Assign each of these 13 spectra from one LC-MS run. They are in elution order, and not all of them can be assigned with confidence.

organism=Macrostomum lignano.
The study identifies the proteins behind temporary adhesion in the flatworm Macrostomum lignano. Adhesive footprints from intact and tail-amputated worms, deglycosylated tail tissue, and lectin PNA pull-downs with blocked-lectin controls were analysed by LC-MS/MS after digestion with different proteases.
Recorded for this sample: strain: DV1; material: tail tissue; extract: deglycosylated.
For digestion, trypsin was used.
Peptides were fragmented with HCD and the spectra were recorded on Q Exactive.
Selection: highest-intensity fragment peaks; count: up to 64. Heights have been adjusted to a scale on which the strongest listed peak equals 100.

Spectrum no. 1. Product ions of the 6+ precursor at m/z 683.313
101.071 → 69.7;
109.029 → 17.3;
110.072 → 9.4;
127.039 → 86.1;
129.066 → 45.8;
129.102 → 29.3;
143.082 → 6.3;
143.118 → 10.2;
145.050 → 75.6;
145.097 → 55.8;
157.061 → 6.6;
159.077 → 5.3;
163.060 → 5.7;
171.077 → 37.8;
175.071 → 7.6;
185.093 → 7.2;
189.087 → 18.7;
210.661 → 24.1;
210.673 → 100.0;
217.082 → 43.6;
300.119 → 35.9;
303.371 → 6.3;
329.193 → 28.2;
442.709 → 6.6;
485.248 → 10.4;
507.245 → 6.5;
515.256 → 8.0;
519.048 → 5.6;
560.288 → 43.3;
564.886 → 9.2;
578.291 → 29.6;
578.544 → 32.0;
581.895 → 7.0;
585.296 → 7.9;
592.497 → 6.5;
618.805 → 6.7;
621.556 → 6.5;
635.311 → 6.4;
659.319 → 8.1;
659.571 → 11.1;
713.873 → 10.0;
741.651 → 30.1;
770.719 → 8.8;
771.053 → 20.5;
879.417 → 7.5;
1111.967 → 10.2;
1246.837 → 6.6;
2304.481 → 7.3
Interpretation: none found
Precursor neutral mass: 4093.834 Da

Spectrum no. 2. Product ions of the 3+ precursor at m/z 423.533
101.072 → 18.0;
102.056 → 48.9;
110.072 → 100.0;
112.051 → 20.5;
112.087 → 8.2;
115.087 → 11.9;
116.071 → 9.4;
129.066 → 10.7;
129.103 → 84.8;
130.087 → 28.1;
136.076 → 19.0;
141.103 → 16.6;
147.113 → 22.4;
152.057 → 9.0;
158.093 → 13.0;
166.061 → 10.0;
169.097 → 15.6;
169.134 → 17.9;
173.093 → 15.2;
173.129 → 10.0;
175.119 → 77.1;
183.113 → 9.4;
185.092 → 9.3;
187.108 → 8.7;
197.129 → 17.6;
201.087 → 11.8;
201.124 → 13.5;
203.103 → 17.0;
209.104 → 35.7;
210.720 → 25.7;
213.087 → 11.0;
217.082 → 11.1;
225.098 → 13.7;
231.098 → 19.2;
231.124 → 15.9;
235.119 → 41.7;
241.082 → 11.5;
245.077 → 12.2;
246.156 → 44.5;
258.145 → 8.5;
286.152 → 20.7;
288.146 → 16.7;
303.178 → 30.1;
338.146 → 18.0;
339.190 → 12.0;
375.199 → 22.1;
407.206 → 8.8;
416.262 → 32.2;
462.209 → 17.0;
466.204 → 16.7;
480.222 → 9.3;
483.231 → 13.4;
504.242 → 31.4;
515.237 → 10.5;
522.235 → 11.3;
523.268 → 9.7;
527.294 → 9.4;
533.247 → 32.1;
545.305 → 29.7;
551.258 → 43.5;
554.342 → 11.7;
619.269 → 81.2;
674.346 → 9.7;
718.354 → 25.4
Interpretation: HPASSAVDEEAR
ID confidence: confident
Explained intensity: 42%
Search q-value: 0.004
Precursor neutral mass: 1267.577 Da
Residues whose order the peaks leave open: H1-P2, A3-S5
Peak identities: y1 at 175.119; y2 at 246.156; y3 at 375.199; y4 at 504.242; y5 at 619.269; b2 at 235.119; b5 at 480.222; b6 at 551.258; y1-NH3 at 158.093; b3-H2O at 288.146; b5-H2O at 462.209; b6-H2O at 533.247; int(SAV) at 258.145; imm(E) at 102.056; imm(H) at 110.072; imm(R-NH3) at 112.087

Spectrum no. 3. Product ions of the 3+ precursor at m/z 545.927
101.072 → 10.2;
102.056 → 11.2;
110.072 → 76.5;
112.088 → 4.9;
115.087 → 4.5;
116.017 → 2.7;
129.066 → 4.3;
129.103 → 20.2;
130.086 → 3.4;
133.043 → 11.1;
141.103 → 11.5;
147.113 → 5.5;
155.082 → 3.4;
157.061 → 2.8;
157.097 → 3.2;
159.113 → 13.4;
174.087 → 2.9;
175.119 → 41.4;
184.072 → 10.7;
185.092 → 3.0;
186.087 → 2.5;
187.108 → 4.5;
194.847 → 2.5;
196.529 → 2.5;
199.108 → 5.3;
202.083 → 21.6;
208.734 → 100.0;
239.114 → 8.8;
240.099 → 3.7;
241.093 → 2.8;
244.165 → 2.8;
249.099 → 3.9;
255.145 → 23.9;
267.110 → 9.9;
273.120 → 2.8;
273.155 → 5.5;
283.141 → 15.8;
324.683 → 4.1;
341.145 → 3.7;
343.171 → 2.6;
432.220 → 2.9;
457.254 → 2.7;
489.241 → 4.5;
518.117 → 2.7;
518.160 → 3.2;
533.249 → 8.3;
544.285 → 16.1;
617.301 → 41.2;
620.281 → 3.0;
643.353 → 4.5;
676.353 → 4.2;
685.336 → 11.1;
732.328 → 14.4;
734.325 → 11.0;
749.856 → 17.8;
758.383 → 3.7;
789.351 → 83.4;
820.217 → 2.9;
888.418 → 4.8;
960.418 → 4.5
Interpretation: HEGRPVPENSPTC[Carbamidomethyl]R
ID confidence: fairly confident
Explained intensity: 32%
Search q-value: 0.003
Precursor neutral mass: 1634.759 Da
Residues whose order the peaks leave open: G3-V6, P7-E8, P11-C13
Peak identities: y1 at 175.119; y4 at 533.249; y5 at 620.281; y6 at 734.325; y8 at 960.418; y12++ at 685.336; y13++ at 749.856; b2 at 267.110; b6 at 676.353; b2-H2O at 249.099; a2 at 239.114; int(PEN) at 341.145; int(EGR) at 343.171; imm(E) at 102.056; imm(H) at 110.072; imm(R-NH3) at 112.088; imm(C(cam)) at 133.043

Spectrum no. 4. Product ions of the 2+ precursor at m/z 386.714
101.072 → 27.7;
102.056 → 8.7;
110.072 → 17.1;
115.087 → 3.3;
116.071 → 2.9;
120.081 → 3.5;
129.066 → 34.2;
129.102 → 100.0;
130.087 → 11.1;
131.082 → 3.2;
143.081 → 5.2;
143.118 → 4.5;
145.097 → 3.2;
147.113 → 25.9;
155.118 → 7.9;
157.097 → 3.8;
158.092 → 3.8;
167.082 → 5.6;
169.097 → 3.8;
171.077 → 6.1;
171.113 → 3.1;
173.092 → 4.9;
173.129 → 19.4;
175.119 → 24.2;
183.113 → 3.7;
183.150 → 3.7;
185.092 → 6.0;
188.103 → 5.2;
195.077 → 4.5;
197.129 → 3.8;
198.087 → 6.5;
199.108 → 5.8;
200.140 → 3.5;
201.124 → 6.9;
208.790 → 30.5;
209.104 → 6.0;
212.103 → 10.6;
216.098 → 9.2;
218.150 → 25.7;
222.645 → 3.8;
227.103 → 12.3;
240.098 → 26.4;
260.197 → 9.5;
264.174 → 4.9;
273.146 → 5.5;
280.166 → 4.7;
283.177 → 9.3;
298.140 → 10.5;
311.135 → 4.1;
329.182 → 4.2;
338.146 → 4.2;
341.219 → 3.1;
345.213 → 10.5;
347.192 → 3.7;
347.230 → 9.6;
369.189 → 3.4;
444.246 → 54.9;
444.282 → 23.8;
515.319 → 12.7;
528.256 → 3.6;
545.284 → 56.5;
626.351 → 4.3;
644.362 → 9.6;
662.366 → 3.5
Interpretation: GASIPEAK
ID confidence: fairly confident
Explained intensity: 46%
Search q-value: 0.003
Precursor neutral mass: 771.413 Da
Residues whose order the peaks leave open: G1-A2
Peak identities: y1 at 147.113; y2 at 218.150; y3 at 347.192; y4 at 444.246; y6 at 644.362; b2 at 129.066; b3 at 216.098; b4 at 329.182; y1-H2O at 129.102; y1-NH3 at 130.087; y2-H2O at 200.140; y2-NH3 at 201.124; y6-H2O at 626.351; b3-H2O at 198.087; a2 at 101.072; a3 at 188.103; int(PEA) at 298.140; imm(E) at 102.056

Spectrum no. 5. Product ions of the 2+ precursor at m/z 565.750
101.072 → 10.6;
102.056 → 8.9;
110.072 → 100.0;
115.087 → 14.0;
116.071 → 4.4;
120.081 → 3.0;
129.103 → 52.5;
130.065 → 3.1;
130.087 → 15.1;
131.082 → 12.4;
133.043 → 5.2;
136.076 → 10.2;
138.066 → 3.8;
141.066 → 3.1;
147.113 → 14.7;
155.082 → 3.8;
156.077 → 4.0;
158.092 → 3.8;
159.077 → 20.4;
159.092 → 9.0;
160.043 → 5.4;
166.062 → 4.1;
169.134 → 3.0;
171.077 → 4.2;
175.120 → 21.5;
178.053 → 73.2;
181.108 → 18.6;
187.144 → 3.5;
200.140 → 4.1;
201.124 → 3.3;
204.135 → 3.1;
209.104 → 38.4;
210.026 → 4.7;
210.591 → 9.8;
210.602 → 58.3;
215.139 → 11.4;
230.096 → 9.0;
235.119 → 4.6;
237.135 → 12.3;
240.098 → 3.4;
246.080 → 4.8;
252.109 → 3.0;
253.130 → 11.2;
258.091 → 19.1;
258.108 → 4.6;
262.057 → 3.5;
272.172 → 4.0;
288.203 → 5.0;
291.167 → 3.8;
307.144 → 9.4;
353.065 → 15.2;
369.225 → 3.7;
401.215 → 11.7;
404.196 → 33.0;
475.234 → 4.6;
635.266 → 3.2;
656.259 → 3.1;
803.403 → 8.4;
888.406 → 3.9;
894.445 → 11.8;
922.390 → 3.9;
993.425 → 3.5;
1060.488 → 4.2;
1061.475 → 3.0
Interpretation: not identified
Precursor neutral mass: 1129.485 Da

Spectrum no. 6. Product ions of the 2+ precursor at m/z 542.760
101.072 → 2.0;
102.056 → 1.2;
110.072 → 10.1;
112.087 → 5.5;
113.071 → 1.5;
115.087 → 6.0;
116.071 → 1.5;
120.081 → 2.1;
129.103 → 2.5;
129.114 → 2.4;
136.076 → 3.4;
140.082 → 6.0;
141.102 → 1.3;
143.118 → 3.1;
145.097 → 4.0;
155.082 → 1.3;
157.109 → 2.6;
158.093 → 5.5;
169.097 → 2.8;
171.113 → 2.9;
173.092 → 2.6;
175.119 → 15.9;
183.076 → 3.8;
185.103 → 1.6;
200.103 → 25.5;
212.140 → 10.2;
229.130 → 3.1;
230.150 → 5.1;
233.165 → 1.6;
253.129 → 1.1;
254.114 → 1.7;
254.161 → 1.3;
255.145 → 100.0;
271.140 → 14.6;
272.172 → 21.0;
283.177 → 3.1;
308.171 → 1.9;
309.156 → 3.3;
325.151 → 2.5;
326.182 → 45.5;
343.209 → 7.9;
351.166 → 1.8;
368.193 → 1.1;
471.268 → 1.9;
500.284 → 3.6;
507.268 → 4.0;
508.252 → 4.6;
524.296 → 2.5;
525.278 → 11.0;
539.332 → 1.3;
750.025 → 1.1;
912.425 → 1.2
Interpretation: not identified
Precursor neutral mass: 1083.505 Da

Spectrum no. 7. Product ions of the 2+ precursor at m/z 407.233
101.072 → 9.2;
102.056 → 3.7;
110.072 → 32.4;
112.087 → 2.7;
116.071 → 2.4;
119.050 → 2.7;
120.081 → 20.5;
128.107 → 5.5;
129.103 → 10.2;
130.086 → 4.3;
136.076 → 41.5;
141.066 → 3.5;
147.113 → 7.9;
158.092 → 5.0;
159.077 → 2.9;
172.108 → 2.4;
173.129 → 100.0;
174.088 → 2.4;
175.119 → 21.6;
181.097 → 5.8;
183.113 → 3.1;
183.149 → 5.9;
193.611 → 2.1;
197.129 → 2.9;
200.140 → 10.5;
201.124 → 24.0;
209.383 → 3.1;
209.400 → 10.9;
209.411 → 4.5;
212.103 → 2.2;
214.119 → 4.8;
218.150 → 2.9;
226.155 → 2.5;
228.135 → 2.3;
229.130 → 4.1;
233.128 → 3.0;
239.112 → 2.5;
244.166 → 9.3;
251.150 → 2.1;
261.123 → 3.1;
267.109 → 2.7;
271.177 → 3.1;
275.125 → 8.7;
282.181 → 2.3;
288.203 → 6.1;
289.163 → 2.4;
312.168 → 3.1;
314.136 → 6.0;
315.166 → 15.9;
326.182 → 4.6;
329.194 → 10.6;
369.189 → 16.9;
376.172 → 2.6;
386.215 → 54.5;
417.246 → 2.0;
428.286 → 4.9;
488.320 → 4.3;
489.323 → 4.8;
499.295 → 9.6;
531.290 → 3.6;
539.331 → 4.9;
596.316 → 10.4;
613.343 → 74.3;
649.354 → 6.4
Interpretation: unknown
Precursor neutral mass: 812.451 Da

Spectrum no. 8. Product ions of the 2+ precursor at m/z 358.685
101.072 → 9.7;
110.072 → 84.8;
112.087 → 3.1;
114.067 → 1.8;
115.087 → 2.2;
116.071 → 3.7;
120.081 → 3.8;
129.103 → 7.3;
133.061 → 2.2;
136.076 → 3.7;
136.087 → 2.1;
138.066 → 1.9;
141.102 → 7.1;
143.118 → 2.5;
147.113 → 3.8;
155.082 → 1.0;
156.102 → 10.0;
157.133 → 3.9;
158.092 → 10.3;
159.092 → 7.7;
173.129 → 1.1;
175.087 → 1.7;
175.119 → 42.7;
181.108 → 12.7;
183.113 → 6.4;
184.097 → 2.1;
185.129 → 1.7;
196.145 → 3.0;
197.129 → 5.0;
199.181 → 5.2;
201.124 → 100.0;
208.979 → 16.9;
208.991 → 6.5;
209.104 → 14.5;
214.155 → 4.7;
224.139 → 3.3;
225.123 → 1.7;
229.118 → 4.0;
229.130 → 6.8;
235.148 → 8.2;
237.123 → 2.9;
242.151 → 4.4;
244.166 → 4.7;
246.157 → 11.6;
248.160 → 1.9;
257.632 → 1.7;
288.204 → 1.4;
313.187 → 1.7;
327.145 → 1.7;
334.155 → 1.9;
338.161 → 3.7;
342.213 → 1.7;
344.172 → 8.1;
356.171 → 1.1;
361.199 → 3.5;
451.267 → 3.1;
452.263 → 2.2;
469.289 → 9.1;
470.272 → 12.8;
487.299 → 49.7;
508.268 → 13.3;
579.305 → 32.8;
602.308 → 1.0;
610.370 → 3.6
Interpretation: no peptide assigned
Precursor neutral mass: 715.355 Da

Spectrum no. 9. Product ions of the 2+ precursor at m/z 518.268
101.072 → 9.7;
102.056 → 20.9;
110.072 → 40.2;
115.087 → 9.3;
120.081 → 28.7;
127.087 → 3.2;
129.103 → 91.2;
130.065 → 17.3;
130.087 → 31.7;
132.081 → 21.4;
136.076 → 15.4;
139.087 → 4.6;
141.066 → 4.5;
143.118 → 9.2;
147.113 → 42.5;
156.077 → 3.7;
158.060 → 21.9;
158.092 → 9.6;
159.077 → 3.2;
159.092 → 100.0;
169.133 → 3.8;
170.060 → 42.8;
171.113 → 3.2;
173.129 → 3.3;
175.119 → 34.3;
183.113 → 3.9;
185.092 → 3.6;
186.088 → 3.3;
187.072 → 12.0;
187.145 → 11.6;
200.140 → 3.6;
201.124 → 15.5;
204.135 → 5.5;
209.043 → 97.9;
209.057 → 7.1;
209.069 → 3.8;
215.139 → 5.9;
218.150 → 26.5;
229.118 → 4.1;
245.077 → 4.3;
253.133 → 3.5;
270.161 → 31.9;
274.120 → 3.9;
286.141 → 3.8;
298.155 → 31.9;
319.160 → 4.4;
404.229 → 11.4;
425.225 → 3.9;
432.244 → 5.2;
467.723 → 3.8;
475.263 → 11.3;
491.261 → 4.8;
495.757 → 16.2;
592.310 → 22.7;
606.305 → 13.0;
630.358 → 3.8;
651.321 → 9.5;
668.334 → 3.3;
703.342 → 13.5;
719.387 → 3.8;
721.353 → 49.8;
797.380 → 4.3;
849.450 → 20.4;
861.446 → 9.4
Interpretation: WKETSWAK
ID confidence: confident
Explained intensity: 46%
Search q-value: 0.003
Precursor neutral mass: 1034.521 Da
Residues whose order the peaks leave open: none
Peak identities: y1 at 147.113; y2 at 218.150; y3 at 404.229; y4 at 491.261; y5 at 592.310; y6 at 721.353; y7 at 849.450; y7++ at 425.225; y1-H2O at 129.103; y1-NH3 at 130.087; y2-H2O at 200.140; y2-NH3 at 201.124; y6-H2O at 703.342; b2-NH3 at 298.155; imm(E) at 102.056; imm(W) at 159.092

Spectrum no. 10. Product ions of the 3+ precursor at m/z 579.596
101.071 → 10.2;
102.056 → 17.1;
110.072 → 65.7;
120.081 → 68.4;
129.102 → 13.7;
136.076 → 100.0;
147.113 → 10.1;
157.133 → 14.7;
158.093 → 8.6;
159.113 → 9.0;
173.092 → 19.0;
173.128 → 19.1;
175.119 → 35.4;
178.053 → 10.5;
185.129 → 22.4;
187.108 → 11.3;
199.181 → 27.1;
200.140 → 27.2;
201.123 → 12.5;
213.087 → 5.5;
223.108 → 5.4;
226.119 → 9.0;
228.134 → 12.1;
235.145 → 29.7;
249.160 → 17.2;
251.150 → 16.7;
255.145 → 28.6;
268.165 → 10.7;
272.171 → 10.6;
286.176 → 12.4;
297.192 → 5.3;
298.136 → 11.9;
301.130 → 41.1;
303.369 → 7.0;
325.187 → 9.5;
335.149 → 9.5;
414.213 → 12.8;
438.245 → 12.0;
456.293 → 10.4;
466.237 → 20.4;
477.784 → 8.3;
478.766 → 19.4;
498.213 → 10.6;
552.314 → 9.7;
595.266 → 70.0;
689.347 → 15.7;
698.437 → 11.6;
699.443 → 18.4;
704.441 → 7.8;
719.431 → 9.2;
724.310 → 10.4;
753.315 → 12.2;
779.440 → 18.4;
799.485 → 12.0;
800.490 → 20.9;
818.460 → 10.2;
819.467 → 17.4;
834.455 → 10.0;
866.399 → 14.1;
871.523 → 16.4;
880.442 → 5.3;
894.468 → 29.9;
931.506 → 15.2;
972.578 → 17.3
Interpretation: VGTGHGEDLFEPYC[Carbamidomethyl]R
ID confidence: confident
Explained intensity: 38%
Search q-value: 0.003
Precursor neutral mass: 1735.766 Da
Residues whose order the peaks leave open: V1-D8
Peak identities: y1 at 175.119; y2 at 335.149; y3 at 498.213; y4 at 595.266; y4++ at 298.136; y5 at 724.310; b8 at 753.315; b9 at 866.399; y1-NH3 at 158.093; a2 at 129.102; imm(E) at 102.056; imm(H) at 110.072; imm(F) at 120.081; imm(Y) at 136.076

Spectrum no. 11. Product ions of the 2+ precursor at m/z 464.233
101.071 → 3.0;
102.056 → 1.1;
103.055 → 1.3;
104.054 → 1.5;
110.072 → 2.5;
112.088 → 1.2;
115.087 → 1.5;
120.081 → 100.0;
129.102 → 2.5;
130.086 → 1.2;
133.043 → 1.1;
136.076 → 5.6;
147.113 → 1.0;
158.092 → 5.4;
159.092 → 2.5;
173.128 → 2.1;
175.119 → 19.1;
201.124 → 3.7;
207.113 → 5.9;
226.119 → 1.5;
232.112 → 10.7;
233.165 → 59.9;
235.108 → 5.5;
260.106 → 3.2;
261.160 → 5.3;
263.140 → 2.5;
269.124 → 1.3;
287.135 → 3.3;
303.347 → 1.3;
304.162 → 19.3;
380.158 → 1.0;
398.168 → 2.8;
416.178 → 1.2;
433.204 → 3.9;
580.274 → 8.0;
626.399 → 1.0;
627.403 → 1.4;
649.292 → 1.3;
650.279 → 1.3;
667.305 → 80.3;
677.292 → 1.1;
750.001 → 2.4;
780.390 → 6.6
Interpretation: FISFEER
ID confidence: confident
Explained intensity: 86%
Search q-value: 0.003
Precursor neutral mass: 926.451 Da
Residues whose order the peaks leave open: none
Peak identities: y1 at 175.119; y2 at 304.162; y3 at 433.204; y4 at 580.274; y5 at 667.305; y6 at 780.390; b2 at 261.160; y1-NH3 at 158.092; y2-NH3 at 287.135; y3-NH3 at 416.178; y5-H2O at 649.292; y5-NH3 at 650.279; a2 at 233.165; int(IS-CO) at 173.128; int(IS) at 201.124; int(SF-CO) at 207.113; int(SF) at 235.108; imm(E) at 102.056; imm(R-NH3) at 112.088; imm(F) at 120.081

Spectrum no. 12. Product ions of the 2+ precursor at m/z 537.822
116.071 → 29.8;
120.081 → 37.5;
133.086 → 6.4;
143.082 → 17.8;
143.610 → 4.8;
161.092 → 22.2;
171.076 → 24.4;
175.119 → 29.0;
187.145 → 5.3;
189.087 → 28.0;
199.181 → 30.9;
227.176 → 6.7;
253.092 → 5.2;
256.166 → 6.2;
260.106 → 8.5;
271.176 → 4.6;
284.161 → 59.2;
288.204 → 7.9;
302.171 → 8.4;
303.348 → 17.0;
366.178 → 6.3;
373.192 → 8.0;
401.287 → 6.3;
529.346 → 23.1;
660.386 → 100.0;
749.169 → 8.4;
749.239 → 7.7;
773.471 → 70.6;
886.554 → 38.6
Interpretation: not identified
Precursor neutral mass: 1073.629 Da

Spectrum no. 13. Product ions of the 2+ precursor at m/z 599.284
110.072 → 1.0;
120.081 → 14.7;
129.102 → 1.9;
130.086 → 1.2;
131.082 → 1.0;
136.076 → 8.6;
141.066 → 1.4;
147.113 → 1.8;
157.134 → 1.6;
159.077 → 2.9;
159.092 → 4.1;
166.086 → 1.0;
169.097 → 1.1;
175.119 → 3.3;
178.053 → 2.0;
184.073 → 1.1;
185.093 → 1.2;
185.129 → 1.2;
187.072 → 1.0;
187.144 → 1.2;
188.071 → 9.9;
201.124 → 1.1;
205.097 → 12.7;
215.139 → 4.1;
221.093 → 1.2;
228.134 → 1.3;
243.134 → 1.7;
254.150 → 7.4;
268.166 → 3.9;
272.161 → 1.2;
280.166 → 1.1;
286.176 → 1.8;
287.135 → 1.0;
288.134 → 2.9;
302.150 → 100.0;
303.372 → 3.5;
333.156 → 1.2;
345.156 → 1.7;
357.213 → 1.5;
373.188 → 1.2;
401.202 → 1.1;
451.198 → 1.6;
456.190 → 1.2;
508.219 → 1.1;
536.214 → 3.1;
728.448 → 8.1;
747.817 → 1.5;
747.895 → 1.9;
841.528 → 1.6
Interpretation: unassigned
Precursor neutral mass: 1196.553 Da